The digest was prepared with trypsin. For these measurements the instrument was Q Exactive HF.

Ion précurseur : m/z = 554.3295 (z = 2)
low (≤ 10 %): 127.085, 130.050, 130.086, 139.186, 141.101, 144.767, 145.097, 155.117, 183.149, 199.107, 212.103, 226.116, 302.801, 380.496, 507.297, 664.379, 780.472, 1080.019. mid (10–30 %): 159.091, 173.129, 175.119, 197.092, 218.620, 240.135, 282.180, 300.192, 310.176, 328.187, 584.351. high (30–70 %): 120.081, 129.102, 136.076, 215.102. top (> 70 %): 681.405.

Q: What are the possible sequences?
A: [Acetyl]-ATLVPPPSKR - almost certain

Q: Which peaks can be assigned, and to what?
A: 175.119 y1; 197.092 b2-18; 215.102 b2; 300.192 a3; 310.176 b3-18; 328.187 b3; 584.351 y5; 664.379 y6-17; 681.405 y6; 780.472 y7

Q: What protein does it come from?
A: Ribosome assembly protein 4 (ALT_8906, A0AAN4TF82, Aspergillus lentulus), residues 2 to 11; the same sequence is also encoded elsewhere (other genes: 2).

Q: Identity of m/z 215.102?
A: The identity of the m/z 215.102 peak is b2: the first 2 residues (AT), charge 1+.

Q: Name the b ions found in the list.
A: b2 and b3.